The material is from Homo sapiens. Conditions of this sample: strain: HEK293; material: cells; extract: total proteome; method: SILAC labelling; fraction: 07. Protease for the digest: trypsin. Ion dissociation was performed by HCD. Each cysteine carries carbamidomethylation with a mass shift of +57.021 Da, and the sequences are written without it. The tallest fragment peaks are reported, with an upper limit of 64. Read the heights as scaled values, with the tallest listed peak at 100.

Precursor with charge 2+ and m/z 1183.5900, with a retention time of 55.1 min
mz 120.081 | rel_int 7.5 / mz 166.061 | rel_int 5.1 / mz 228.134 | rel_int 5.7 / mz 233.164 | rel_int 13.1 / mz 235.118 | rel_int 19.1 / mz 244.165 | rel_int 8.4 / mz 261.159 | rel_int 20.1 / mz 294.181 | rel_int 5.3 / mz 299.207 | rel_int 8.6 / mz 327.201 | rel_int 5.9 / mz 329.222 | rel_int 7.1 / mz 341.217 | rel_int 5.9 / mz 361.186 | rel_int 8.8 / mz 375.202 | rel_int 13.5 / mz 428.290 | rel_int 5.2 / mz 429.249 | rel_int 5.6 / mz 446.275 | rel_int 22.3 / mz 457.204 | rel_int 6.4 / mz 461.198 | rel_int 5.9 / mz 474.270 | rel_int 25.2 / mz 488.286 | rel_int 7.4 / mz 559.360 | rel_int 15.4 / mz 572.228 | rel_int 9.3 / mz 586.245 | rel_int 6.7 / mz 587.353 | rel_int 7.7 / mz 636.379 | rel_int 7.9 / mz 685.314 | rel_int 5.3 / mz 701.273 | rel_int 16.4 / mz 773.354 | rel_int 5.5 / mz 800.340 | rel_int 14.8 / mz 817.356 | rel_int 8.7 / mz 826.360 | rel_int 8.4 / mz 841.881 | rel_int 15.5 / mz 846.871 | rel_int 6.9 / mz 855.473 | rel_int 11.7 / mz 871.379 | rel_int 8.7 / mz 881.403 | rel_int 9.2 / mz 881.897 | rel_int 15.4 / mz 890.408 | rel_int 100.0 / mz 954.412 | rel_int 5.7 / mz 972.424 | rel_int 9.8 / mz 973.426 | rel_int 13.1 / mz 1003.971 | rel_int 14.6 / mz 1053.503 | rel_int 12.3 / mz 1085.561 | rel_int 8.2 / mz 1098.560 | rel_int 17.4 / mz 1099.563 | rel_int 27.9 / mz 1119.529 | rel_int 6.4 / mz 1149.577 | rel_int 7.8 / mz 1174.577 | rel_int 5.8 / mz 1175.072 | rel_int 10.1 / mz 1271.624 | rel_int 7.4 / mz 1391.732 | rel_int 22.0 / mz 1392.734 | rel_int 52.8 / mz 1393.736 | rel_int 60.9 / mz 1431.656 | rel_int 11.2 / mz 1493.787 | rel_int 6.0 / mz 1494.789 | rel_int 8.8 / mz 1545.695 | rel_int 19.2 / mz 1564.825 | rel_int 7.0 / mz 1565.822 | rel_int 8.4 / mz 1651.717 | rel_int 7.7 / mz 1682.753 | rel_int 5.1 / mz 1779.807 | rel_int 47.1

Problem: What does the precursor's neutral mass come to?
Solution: 2365.165 Da. Working: subtract the proton mass 1.00728 from the m/z, then multiply by 2.

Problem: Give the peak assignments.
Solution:
ion	m/z
y2 +FK	294.181
y6	855.473
y8 +TE	1085.561
y10 +GE	1271.624
y11 +C	1431.656
y12 +N	1545.695
y12^2	773.354
y13 +H	1682.753
y13^2	841.881
y14 +P	1779.807
y14^2	890.408
y17^2 +GGI	1003.971
y18^2 +V	1053.503
b2 +IF	261.159
b5 +VGG	474.270
b6 +I	587.353
y14-H2O^2	881.403
y14-NH3^2	881.897
a2	233.164
a5	446.275
a6	559.360
parent-H2O^2	1174.577
parent-NH3^2	1175.072
internal GGI	228.134
internal PH	235.118
internal VGGI	327.201
internal FVGG	361.186
imm F	120.081

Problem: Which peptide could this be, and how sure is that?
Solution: IFVGGIPHNCGETELREYFK (confidence 0.90)

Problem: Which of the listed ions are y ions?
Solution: y2, y6, y8, y10, y11, y12, y13, y14, y17 and y18.